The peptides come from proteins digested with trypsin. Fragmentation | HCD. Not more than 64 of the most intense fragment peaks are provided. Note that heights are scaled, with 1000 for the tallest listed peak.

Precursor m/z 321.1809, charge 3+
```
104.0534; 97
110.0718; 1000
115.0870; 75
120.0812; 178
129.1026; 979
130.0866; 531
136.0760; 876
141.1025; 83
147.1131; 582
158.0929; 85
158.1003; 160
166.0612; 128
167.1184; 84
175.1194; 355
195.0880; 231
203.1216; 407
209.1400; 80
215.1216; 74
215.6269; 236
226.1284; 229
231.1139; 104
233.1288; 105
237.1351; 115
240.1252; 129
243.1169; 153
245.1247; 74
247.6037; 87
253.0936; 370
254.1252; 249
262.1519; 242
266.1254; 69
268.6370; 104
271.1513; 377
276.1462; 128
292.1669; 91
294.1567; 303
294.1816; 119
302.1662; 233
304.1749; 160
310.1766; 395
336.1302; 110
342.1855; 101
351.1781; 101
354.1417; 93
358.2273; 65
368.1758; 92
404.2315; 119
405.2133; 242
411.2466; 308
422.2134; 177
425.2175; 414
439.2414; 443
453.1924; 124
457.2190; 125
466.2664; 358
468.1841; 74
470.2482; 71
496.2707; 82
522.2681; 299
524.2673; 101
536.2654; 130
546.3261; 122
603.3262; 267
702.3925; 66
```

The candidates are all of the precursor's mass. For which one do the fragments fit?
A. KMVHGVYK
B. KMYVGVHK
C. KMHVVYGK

Answer: A, KMVHGVYK. The b and y ion matches total 7 for A, 3 for B and 4 for C.

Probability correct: 0.99
Ions assigned: 104.05 imm(M) | 110.07 imm(H) | 129.10 y1-H2O | 130.09 y1-NH3 | 136.08 imm(Y) | 147.11 y1 | 240.13 b4-NH3++ | 243.12 b2-NH3 | 268.64 b5-NH3++ | 292.17 y2-H2O | 294.16 VHG internal | 302.17 y5++ | 310.18 y2 | 342.19 b3-NH3 | 368.18 MVH internal | 457.22 HGVY internal | 466.27 y4 | 496.27 b4 | 536.27 b5-NH3 | 603.33 y5 | 702.39 y6